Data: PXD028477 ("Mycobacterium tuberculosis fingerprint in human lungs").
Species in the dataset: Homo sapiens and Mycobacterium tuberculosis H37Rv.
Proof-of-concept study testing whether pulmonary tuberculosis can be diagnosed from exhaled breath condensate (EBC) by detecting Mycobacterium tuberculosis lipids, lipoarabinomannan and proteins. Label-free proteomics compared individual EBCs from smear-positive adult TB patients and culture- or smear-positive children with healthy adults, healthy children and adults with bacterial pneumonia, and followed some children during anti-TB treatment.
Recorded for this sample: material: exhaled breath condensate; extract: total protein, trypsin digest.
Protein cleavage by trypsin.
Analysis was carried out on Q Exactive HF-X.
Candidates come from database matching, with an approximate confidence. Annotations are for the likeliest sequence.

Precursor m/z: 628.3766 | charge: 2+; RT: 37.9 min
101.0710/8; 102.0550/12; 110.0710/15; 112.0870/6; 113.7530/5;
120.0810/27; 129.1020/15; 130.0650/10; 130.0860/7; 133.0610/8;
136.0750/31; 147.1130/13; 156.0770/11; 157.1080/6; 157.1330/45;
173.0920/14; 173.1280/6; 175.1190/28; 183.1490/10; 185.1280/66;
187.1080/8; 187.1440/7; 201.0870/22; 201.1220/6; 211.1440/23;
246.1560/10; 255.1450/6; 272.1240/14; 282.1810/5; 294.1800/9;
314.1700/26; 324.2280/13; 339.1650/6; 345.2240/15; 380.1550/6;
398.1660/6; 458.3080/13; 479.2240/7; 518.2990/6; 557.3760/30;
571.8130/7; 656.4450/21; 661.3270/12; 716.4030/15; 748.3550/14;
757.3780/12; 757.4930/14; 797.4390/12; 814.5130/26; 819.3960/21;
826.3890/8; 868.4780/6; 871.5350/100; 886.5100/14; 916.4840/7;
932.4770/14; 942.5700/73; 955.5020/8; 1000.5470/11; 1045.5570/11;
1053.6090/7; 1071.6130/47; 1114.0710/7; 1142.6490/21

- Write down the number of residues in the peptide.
  13 residues long.

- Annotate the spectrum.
  102.0550 E immonium
112.0870 R-NH3 immonium
157.1080 y1-H2O
157.1330 a2
173.0920 int AE-CO
173.1280 int TV-CO
175.1190 y1
185.1280 b2
201.0870 int AE
201.1220 int TV
246.1560 y2
272.1240 int AEA
314.1700 b3
345.2240 y3
458.3080 y4
557.3760 y5
656.4450 y6
757.4930 y7
814.5130 y8
871.5350 y9
942.5700 y10
1053.6090 y11-H2O
1071.6130 y11
1142.6490 y12

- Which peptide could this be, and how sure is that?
  IAEAGGTVVLVAR (prob. 90%)

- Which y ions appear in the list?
  y1, y2, y3, y4, y5, y6, y7, y8, y9, y10, y11 and y12.

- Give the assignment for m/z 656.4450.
  m/z: 656.4450 | Ion: y6 | Description: the last 6 residues (VVLVAR), charge 1+

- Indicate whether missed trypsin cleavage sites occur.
  No site was missed.

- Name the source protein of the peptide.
  Uncharacterized oxidoreductase Rv1543 (Rv1543, P9WGS1, Mycobacterium tuberculosis), residues 73 to 85.